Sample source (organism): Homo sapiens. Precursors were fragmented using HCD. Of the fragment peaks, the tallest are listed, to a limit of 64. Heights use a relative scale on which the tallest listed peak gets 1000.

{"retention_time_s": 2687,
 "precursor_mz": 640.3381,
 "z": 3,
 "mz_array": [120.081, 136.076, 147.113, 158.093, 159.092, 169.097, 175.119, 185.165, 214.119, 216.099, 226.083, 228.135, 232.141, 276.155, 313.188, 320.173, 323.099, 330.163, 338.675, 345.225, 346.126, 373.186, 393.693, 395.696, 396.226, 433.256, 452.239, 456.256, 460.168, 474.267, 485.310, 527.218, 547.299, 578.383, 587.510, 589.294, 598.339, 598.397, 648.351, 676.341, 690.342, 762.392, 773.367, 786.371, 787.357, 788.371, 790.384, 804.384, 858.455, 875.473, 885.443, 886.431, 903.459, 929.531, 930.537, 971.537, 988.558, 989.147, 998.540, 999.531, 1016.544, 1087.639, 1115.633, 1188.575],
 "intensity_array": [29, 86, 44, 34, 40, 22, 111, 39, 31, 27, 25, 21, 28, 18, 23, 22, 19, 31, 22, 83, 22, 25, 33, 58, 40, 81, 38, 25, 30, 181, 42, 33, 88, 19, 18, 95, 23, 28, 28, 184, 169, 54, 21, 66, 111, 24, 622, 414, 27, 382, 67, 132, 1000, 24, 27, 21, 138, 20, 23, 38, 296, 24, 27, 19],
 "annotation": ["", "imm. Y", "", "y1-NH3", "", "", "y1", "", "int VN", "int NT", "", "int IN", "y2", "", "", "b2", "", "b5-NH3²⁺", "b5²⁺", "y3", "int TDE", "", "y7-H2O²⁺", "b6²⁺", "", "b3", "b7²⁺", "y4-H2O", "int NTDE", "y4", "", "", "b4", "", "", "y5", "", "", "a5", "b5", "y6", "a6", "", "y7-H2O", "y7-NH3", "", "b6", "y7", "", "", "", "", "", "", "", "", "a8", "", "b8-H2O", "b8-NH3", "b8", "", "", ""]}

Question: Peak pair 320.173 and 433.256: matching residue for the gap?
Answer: The gap equals 113.083 and corresponds to leucine or isoleucine (L/I), which has a residue mass of 113.084.

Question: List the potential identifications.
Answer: RYINENLIVNTDELGR
Match confidence: near certain
Lower-ranked matches: nothing close

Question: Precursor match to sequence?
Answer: The m/z calculates to 640.3376, so the error is +0.8 ppm.

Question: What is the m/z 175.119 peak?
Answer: What appears at m/z 175.119 is y1, namely the last residue (R), charge 1+.